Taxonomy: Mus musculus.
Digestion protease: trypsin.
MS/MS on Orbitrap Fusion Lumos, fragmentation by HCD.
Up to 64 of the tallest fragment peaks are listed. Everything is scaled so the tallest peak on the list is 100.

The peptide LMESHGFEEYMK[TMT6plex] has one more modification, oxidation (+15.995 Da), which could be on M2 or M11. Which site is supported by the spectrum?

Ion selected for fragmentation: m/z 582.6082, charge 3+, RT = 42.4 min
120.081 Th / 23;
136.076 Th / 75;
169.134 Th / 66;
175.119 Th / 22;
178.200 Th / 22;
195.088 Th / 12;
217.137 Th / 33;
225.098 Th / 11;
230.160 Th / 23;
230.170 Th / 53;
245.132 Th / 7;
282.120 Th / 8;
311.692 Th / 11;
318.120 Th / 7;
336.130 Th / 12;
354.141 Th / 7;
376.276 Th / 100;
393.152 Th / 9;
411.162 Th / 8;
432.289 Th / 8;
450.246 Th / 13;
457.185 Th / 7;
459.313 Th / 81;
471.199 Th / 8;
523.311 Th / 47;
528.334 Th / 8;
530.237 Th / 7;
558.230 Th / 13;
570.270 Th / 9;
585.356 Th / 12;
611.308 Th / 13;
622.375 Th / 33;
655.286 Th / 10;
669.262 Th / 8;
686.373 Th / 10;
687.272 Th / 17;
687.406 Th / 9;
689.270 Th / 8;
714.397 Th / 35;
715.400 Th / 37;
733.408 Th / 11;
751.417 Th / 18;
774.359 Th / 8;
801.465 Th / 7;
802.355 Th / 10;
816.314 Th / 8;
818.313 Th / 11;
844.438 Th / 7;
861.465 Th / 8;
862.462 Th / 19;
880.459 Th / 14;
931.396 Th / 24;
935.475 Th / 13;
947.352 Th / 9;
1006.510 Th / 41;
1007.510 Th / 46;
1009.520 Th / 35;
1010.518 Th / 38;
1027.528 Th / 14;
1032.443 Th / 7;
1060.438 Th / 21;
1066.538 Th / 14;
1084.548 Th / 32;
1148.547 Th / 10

The location is M11: LMESHGFEEYM[Oxidation]K[TMT6plex]. The site that agrees with y2 at 523.311, b8 at 931.396 and b9 at 1060.438 is M11 and not M2.

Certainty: 99%
Peak labels:
m/z 120.081: imm F
m/z 136.076: imm Y
m/z 217.137: a2
m/z 230.170: intact tag
m/z 245.132: b2
m/z 282.120: int SHG
m/z 336.130: int ESH-H2O
m/z 354.141: int ESH
m/z 376.276: y1
m/z 411.162: int ESHG
m/z 459.313: y2-CH4SO
m/z 471.199: int HGFE
m/z 523.311: y2
m/z 622.375: y3-CH4SO
m/z 655.286: b6
m/z 686.373: y3
m/z 751.417: y4-CH4SO
m/z 774.359: a7
m/z 802.355: b7
m/z 880.459: y5-CH4SO
m/z 931.396: b8
m/z 1027.528: y6-CH4SO
m/z 1032.443: a9
m/z 1060.438: b9
m/z 1084.548: y7-CH4SO
m/z 1148.547: y7